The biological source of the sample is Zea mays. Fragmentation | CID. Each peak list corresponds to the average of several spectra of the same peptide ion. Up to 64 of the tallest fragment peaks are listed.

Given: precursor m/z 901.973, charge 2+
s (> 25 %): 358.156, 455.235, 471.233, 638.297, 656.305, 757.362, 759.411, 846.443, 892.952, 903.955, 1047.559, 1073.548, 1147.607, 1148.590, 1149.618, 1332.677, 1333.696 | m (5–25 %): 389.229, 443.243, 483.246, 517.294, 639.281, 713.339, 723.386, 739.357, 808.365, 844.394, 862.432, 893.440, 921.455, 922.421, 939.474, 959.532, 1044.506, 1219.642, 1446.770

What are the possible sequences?
EN(+0.98)LINATSISLEQLEK
Match probability: 0.99
Could also be: none found

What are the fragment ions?
y3+: 389.229
y4+: 517.294
y6+: 759.411
y7+: 846.443
y8+: 959.532
y10+: 1147.607
y12+: 1332.677
y13++: 723.386
b3+: 358.156
b4+: 471.233
b6+: 656.305
b7+: 757.362
b8+: 844.394
b10+: 1044.506
b6-H2O+: 638.297
b6-NH3+: 639.281
b7-H2O+: 739.357
b9-H2O+: 939.474
a4+: 443.243
precursor-H2O++: 892.952
precursor-NH3++: 893.440
y12+ 13C: 1333.696